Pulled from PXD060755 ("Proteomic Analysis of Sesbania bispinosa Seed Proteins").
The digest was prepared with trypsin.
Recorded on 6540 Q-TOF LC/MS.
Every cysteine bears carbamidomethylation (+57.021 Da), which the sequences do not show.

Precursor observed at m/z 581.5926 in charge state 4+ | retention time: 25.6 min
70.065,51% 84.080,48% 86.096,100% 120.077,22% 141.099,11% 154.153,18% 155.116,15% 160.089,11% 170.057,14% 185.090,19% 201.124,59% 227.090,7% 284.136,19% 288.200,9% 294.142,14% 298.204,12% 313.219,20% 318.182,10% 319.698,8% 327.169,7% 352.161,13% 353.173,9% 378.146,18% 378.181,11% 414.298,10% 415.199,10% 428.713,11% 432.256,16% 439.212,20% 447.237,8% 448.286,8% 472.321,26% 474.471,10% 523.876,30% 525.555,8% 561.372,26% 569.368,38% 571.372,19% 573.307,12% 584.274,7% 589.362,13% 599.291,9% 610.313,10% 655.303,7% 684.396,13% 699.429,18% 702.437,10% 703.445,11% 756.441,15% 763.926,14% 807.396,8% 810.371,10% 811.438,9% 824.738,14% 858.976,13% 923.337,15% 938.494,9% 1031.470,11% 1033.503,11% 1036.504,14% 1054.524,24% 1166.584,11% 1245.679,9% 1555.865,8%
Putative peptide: KTVFIIGATNRPDIIDPALLR
Confidence: fair
Other possibilities: n/a
Interpreted peaks: 288.200 y2 | 472.321 y4 | 569.368 y5 | 684.396 y6 | 811.438 y15++ | 589.362 b5 | 702.437 b6 | 763.926 b14++ | 858.976 y16-H2O++ | 561.372 a5 | 298.204 int ALL | 70.065 immonium P | 84.080 immonium K-NH3 | 86.096 immonium L/I | 120.077 immonium F